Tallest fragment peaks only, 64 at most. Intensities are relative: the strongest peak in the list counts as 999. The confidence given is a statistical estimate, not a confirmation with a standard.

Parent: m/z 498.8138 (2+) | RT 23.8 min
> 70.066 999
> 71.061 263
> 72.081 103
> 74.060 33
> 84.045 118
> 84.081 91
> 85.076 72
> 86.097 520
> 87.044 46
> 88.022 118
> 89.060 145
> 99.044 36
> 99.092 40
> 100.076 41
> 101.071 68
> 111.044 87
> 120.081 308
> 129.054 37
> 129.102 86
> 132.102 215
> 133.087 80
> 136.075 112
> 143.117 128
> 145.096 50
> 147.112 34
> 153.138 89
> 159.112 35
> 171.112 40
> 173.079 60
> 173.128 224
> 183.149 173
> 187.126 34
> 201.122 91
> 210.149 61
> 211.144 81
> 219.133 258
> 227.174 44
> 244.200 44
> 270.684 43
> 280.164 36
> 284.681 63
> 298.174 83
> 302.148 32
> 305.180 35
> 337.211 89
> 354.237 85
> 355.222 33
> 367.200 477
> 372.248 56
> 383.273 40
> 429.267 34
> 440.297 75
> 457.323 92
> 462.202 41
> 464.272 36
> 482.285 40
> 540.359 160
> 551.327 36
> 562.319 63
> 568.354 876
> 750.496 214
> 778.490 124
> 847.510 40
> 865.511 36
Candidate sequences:
* RILGQPLSI (confidence 0.99)
Mods: none
Matched intensity: 56%
Cleavages seen: 5 of 8
Protein match: Protein maestro (MRO, Q9BYG7)
Protein's organism: Homo sapiens
Neutral mass: 995.613 Da
Ions assigned: 70.066 (imm P) | 84.045 (imm Q-NH3) | 86.097 (imm L/I) | 101.071 (imm Q) | 132.102 (y1) | 143.117 (int. LG-CO) | 171.112 (int. LG) | 183.149 (int. PL-CO) | 201.122 (y2-H2O) | 211.144 (int. PL) | 219.133 (y2) | 227.174 (int. IL) | 280.164 (int. PLS-H2O) | 284.681 (b5 2+) | 298.174 (int. PLS) | 383.273 (b3) | 429.267 (y4) | 440.297 (b4) | 540.359 (a5) | 551.327 (b5-NH3) | 568.354 (b5) | 750.496 (a7) | 778.490 (b7) | 847.510 (b8-H2O)

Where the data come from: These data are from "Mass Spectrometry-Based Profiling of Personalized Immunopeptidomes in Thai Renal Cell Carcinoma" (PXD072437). The sample analysed here came from Homo sapiens. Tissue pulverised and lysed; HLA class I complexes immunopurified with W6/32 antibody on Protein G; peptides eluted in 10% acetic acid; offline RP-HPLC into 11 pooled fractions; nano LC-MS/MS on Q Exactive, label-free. Experimental condition: material: kidney tumour tissue; clinical group: renal cell carcinoma; extract: HLA class I immunopeptides (W6/32 immunoprecipitation); fraction: 5. Sample preparation did not include digestion with a protease. Analysis was carried out on Q Exactive HF.